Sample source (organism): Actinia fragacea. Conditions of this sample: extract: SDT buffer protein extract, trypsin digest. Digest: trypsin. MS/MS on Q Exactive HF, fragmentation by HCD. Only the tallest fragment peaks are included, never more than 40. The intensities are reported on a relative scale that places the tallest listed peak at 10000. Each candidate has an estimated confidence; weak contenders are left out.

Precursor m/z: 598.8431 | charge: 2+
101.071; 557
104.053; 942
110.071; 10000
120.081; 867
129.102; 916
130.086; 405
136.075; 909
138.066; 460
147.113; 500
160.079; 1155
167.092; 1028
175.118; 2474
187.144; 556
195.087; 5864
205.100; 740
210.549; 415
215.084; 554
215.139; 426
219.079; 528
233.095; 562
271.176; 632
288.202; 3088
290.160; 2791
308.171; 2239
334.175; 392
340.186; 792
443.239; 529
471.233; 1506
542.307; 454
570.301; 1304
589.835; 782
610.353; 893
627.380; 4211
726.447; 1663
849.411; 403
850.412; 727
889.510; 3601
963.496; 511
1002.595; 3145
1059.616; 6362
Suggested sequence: HGLYVPLEIR, 99%
Molecular formula: C56H89N15O14 | Calculated mass: 1195.6713 Da | Explained intensity: 83% | Source protein: Aminopeptidase W07G4.4 (LOC116302420, A0A6P8IMG4) | Measured neutral mass: 1195.672 Da | Termini: one end was not made by the enzyme | Order not fixed by the main ion series: P6-E8
Annotated peaks: imm. H 110.071, imm. Y 136.075, a2 167.092, y1 175.118, b2 195.087, y2-NH3 271.176, y2 288.202, b3-H2O 290.160, b3 308.171, int GLY 334.175, int PLE 340.186, a4 443.239, b4 471.233, a5 542.307, b5 570.301, parent-H2O++ 589.835, y5-NH3 610.353, y5 627.380, y6 726.447, y7 889.510, y8 1002.595, y9 1059.616